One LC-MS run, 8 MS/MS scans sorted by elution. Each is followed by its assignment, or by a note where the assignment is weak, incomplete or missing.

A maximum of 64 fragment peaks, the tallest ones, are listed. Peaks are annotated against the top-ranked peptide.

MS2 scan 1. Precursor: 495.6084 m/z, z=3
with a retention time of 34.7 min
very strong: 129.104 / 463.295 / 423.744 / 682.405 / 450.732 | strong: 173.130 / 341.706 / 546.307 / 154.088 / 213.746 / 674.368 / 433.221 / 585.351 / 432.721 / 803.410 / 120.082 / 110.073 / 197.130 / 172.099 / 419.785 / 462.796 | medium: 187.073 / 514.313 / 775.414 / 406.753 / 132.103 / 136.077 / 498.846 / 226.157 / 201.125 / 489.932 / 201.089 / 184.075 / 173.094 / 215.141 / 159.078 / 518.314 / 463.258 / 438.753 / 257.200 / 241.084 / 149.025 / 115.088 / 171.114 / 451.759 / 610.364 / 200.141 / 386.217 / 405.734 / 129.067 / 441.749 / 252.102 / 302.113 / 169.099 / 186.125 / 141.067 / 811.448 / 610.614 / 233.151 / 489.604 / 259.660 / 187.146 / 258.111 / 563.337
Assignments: 120.082 Imm-F | 341.706 y6 2+ | 386.217 y3 | 433.221 b3 | 450.732 b7 2+ | 489.604 parent-H2O 3+ | 489.932 parent-NH3 3+ | 514.313 y4 | 518.314 a4 | 546.307 b4 | 585.351 y5 | 674.368 b5 | 682.405 y6 | 775.414 a6 | 803.410 b6 | 811.448 y7
Peptide candidates:
- REFIQEPAKNRP, 98%
Chemical formula: C65H105N21O19; Error: +9.3 ppm; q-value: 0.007

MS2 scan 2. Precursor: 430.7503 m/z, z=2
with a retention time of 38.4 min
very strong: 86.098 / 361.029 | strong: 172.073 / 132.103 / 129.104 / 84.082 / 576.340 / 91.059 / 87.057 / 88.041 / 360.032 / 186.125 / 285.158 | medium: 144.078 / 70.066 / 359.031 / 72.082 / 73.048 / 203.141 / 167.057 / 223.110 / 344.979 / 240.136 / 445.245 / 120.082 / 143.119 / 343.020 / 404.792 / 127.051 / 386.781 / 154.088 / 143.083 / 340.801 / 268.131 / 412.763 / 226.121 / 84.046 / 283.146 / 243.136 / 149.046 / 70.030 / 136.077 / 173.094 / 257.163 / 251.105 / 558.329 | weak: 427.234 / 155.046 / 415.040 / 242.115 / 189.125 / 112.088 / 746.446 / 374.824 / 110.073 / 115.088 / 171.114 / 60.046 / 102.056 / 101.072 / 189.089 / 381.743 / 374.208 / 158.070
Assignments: 60.046 Imm-S | 84.082 Imm-K-NH3 | 86.098 Imm-L/I | 87.057 a1 | 132.103 y1 | 143.119 internal-GI-CO | 144.078 a2 | 155.046 b2-NH3 | 171.114 internal-GI | 172.073 b2 | 173.094 internal-TA | 186.125 internal-GK | 189.089 internal-ST | 203.141 y2 | 257.163 a3 | 268.131 b3-NH3 | 285.158 b3 | 374.208 internal-GKST | 558.329 y6-H2O | 576.340 y6 | 746.446 y8
Peptide candidates:
- NGIGKSTAL, 85%
Chemical formula: C36H65N11O13; Error: +11.3 ppm; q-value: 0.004

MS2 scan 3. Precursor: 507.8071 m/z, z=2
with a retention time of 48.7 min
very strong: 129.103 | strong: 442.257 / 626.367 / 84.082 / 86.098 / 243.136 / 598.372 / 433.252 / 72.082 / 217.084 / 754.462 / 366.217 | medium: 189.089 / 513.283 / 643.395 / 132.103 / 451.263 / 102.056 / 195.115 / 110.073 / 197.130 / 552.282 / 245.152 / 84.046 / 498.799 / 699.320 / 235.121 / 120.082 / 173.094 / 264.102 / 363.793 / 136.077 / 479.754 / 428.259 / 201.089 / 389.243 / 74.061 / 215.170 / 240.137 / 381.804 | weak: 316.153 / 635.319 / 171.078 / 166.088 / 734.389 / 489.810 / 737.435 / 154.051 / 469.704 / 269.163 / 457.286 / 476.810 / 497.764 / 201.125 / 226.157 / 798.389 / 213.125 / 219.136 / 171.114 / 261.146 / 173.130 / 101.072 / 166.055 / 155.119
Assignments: 84.046 Imm-E-H2O | 84.082 Imm-K-NH3 | 86.098 Imm-L/I | 102.056 Imm-E | 132.103 y1 | 243.136 y2-H2O | 261.146 y2 | 389.243 y3 | 428.259 internal-GIKE | 433.252 b8-H2O 2+ | 442.257 b8 2+ | 498.799 parent-H2O 2+ | 513.283 b5 | 598.372 a6 | 626.367 b6 | 737.435 b7-NH3 | 754.462 b7
Peptide candidates:
- REIGGIKEL, 95%
Chemical formula: C44H79N13O14; Error: +12.5 ppm; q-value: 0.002

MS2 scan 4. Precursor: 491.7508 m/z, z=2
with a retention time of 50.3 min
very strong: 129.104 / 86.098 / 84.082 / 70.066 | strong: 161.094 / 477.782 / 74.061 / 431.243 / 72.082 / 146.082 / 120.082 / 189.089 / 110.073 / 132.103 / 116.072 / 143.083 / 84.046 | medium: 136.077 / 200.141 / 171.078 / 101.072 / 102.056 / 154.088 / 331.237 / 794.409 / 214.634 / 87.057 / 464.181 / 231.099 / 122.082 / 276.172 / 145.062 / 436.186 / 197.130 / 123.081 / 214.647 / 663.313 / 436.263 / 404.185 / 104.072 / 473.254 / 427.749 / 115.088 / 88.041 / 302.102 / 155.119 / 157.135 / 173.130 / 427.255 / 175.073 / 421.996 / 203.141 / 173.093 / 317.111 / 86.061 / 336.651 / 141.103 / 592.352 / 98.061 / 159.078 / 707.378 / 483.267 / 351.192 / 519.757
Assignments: 74.061 a1 | 84.082 Imm-K-NH3 | 86.098 Imm-L/I | 87.057 Imm-N | 88.041 Imm-D | 120.082 Imm-F | 132.103 y1 | 161.094 a2 | 171.078 b2-H2O | 189.089 b2 | 203.141 y2 | 317.111 internal-SDN | 331.237 y3 | 464.181 internal-SDNF | 592.352 y5 | 707.378 y6 | 794.409 y7
Peptide candidates:
- TSSDNFKAL, 95%
Chemical formula: C42H67N11O16; Error: +10.5 ppm; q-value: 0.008

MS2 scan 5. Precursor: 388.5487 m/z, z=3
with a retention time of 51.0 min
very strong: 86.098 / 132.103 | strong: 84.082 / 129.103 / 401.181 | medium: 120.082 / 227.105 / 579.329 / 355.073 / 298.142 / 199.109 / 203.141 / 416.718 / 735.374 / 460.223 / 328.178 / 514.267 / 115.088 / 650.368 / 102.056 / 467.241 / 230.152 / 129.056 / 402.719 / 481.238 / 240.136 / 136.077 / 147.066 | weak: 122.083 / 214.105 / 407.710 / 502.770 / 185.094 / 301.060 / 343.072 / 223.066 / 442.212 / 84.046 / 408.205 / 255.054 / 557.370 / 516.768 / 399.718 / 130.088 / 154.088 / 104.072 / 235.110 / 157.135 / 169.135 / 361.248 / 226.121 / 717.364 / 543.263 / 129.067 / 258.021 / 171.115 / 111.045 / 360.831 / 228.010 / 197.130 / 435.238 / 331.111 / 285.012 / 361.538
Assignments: none
Peptide candidates: none found

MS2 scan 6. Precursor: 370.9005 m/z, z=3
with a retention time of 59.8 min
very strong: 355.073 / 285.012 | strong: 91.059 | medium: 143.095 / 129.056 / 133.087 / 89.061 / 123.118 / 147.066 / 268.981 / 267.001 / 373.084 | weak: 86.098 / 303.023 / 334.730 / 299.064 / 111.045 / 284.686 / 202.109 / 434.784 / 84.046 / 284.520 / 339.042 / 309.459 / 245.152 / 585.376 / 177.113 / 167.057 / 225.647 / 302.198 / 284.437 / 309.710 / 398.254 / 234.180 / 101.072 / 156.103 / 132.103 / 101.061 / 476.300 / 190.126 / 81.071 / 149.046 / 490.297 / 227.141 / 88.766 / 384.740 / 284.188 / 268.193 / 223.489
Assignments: 84.046 Imm-Q-NH3 | 86.098 Imm-L/I | 101.072 Imm-Q | 132.103 y1 | 284.188 y5-H2O 2+ | 284.686 y5-NH3 2+ | 398.254 b3 | 490.297 b8 2+ | 585.376 y5
Peptide candidates:
- RLQQPRLSL, 90%
Chemical formula: C48H87N17O13; Error: +11.5 ppm; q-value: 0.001

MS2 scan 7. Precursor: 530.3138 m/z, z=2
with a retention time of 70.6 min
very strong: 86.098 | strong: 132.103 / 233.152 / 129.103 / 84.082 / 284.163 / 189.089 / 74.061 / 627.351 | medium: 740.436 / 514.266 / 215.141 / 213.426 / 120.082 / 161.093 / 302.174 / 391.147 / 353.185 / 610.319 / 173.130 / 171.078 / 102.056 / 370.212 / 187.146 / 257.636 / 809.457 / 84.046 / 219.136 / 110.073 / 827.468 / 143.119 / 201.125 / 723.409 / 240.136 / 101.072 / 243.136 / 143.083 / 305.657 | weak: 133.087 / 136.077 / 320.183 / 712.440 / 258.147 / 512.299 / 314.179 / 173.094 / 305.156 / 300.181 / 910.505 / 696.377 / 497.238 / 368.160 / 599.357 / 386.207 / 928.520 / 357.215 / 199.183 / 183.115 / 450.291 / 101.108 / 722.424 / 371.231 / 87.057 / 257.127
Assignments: 74.061 Imm-T | 84.046 Imm-E-H2O | 84.082 Imm-K-NH3 | 86.098 Imm-L/I | 101.072 Imm-Q | 101.108 a1 | 102.056 Imm-E | 132.103 y1 | 161.093 internal-ST-CO | 171.078 internal-ST-H2O | 173.130 internal-LS-CO | 183.115 internal-LS-H2O | 189.089 internal-ST | 201.125 internal-LS | 215.141 y2-H2O | 233.152 y2 | 240.136 b2-H2O | 257.127 internal-QQ | 257.636 b4 2+ | 258.147 b2 | 302.174 y3-H2O | 314.179 b5 2+ | 320.183 y3 | 370.212 internal-QQL | 386.207 b3 | 497.238 b4-NH3 | 514.266 b4 | 599.357 a5 | 610.319 b5-NH3 | 627.351 b5 | 712.440 a6 | 722.424 b6-H2O | 723.409 b6-NH3 | 740.436 b6 | 809.457 b7-H2O | 827.468 b7 | 910.505 b8-H2O | 928.520 b8
Peptide candidates:
- KEQQLLSTL, 99%
Chemical formula: C46H82N12O16; Error: +15.0 ppm; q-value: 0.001

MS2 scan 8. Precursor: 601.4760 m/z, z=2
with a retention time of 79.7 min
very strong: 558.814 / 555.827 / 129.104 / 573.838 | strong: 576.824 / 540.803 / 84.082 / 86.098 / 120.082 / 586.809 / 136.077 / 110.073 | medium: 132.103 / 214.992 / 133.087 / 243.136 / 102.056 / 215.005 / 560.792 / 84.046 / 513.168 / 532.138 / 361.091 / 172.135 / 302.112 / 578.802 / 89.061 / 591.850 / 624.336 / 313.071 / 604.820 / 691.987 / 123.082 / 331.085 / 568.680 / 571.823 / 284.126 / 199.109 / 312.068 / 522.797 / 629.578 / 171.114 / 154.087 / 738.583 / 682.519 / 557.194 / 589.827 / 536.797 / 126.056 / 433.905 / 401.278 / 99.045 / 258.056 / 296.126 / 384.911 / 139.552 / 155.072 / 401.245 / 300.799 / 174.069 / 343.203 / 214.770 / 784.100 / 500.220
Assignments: none
Peptide candidates: unidentified

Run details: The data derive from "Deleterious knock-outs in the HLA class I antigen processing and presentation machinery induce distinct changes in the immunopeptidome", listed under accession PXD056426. This one is from Homo sapiens. Sample conditions: strain: HAP1; material: cultured cells; extract: HLA class I immunopeptides (W6/32 immunoprecipitation). Measurement was carried out with no protease digestion. Instrument: Q Exactive HF (fragmentation by HCD).